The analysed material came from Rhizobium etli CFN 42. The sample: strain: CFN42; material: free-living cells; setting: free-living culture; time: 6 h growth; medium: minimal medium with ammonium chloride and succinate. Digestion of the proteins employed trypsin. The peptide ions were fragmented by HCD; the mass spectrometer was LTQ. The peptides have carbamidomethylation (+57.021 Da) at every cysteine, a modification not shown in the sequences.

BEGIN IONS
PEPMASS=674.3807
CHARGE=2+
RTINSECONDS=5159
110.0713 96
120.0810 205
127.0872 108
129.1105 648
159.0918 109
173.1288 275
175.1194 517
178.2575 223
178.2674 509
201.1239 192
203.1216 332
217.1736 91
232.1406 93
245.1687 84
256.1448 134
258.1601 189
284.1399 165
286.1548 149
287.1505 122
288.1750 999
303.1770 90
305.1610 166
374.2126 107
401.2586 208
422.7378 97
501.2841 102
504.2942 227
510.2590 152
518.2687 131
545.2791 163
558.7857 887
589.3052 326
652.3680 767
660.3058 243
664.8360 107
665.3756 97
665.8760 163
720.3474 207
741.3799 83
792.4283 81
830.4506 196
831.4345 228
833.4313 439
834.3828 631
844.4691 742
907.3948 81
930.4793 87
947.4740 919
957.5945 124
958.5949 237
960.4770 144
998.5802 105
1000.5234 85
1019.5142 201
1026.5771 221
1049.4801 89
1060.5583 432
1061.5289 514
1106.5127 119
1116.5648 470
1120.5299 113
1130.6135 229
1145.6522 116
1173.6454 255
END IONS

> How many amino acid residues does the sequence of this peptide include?
The peptide is 11 residues long.

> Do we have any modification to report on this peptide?
No, nothing to report.

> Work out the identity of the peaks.
| m/z | ion |
|---|---|
| 175.12 | y_1 +R |
| 374.21 | y_6++ |
| 844.47 | y_7 +P |
| 422.74 | y_7++ |
| 201.12 | b_2 +TV |
| 504.29 | b_4 +FR |
| 830.45 | b_7 +PQT |
| 1026.58 | b_9 +PV |
| 1173.65 | b_10 +F |
| 305.16 | y_2-NH3 |
| 501.28 | y_4-NH3 |
| 1130.61 | y_9-NH3 |
| 173.13 | a_2 |
| 998.58 | a_9 |
| 1145.65 | a_10 |
| 665.38 | precursor-H2O++ |
| 120.08 | immonium F |

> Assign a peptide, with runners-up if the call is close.
- TVFRPQTPVFR (99%)

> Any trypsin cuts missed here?
None.